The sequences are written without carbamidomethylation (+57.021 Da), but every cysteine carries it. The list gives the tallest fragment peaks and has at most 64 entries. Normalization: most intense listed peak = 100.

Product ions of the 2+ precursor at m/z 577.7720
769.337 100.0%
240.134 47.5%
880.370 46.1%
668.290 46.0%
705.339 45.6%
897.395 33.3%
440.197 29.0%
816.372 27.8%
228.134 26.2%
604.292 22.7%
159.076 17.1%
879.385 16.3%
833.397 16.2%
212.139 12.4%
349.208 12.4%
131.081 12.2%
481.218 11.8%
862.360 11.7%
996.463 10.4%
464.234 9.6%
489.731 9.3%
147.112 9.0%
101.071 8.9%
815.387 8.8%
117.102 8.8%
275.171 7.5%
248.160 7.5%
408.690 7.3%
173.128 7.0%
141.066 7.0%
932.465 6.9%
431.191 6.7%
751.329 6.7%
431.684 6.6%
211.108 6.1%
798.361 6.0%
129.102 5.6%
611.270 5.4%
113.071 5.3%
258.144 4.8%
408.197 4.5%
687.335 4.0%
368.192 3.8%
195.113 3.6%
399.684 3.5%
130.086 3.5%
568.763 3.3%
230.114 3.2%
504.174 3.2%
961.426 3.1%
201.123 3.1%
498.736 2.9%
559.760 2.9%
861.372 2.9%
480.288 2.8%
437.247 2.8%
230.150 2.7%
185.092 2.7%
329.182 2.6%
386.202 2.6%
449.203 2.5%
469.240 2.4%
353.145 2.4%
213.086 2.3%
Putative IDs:
#1 GTVQTGM[+15.9949]DTTK (99%)
PTMs: oxidation on M7; Formula: C45H79N13O20S; Calculated mass: 1153.5285 Da; Error: +0.8 ppm; Share of listed intensity explained: 78%; Cleavages seen: 9 of 10; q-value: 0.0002; Source protein: Perilipin-4 (PLIN4, Q96Q06); Precursor neutral mass: 1153.529 Da; Residues the ladder does not order: G1-T2
Peak identities:
147.112 y(1) +K
248.160 y(2) +T
349.208 y(3) +T
464.234 y(4) +D
611.270 y(5) +M[+15.9949]
668.290 y(6) +G
769.337 y(7) +T
897.395 y(8) +Q
449.203 y(8)^2
996.463 y(9) +V
498.736 y(9)^2
159.076 b(2) +GT
258.144 b(3) +V
386.202 b(4) +Q
129.102 y(1)-H2O
130.086 y(1)-NH3
604.292 y(6)-CH4SO
705.339 y(7)-CH4SO
751.329 y(7)-H2O
833.397 y(8)-CH4SO
879.385 y(8)-H2O
880.370 y(8)-NH3
440.197 y(8)-H2O^2
932.465 y(9)-CH4SO
489.731 y(9)-H2O^2
141.066 b(2)-H2O
240.134 b(3)-H2O
368.192 b(4)-H2O
469.240 b(5)-H2O
131.081 a(2)
230.150 a(3)
568.763 precursor-H2O^2
173.128 TV-CO internal
201.123 TV internal
228.134 VQ internal
230.114 QT internal
329.182 TVQ internal
101.071 Imm-Q

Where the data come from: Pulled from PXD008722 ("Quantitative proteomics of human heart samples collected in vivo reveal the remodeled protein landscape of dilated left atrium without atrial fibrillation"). Sample origin: Homo sapiens. Sample conditions: material: right atrium biopsy; clinical group: mitral valve regurgitation; fraction: 11. The protein sample was treated with trypsin for digestion. These are HCD spectra acquired on Q Exactive.